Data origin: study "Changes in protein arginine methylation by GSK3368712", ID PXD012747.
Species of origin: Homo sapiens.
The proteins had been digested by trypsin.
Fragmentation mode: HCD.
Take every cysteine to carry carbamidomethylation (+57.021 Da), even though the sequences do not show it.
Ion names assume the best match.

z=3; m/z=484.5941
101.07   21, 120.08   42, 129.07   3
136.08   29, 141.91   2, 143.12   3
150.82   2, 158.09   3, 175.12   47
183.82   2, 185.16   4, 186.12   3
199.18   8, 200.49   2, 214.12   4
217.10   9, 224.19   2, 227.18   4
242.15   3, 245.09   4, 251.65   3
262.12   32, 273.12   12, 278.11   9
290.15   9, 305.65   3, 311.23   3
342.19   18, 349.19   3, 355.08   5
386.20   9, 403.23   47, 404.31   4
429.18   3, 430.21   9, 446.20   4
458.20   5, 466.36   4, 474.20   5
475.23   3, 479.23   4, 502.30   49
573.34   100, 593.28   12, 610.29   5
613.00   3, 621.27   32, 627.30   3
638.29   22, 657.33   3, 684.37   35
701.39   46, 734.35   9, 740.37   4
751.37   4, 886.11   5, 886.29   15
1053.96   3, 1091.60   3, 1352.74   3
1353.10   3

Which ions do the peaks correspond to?
175.12 is y1 +R, 290.15 is y2 +D, 403.23 is y3 +L, 502.30 is y4 +V, 251.65 is y4++, 573.34 is y5 +A, 701.39 is y6 +Q, 262.12 is b2 +FN, 475.23 is b5 +VGG, 638.29 is b6 +Y, 751.37 is b7 +I, 158.09 is y1-NH3, 273.12 is y2-NH3, 386.20 is y3-NH3, 684.37 is y6-NH3, 342.19 is y6-H2O++, 245.09 is b2-NH3, 458.20 is b5-NH3, 621.27 is b6-NH3, 734.35 is b7-NH3, 610.29 is a6, 186.12 is internal NV-CO, 214.12 is internal NV, 242.15 is internal IQ, 278.11 is internal GGY, 101.07 is imm. Q, 120.08 is imm. F, 136.08 is imm. Y

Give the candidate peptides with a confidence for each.
FNVGGYIQAVLDR, probability 0.99

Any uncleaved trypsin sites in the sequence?
It has none.